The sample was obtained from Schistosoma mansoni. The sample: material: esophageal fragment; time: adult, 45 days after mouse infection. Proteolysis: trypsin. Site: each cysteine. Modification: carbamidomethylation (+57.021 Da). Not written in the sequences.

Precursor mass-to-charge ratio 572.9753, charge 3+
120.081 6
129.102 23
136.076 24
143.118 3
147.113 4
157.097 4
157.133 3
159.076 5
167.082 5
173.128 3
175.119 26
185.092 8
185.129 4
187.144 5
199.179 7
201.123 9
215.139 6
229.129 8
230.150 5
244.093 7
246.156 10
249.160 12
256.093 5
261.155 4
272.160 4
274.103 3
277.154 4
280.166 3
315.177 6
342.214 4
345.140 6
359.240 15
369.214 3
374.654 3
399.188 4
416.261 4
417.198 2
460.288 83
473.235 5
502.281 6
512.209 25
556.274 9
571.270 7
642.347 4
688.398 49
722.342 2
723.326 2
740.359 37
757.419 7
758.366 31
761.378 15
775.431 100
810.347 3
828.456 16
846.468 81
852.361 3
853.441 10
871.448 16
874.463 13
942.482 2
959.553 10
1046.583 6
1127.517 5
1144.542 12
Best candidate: TKDQTPSIASDITIAR [secure]
Molecular formula: C72H125N21O27
Calculated mass: 1715.9054 Da
Share of listed intensity explained: 78%
Order taken from the database: T1-K2, D3-Q4, T5-P6
Interpreted peaks: PS-CO internal (157.097), IA-CO internal (157.133), AS internal (159.076), PS-H2O internal (167.082), SI-CO internal (173.128), y1 (175.119), PS internal (185.092), IA internal (185.129), IT-CO internal (187.144), SI internal (201.123), IT internal (215.139), y2-NH3 (229.129), b2 (230.150), DQ internal (244.093), y2 (246.156), ASD-H2O internal (256.093), SIA internal (272.160), ASD internal (274.103), y3-NH3 (342.214), DQT internal (345.140), y3 (359.240), PSIA internal (369.214), SDIT internal (417.198), y4 (460.288), b4 (473.235), b5-H2O (556.274), PSIASD internal (571.270), y6 (688.398), b7-H2O (740.359), y7-H2O (757.419), b7 (758.366), y7 (775.431), y8-H2O (828.456), y8 (846.468), b8-H2O (853.441), b8 (871.448), b9 (942.482), y9 (959.553), y10 (1046.583), b11-NH3 (1127.517), b11 (1144.542)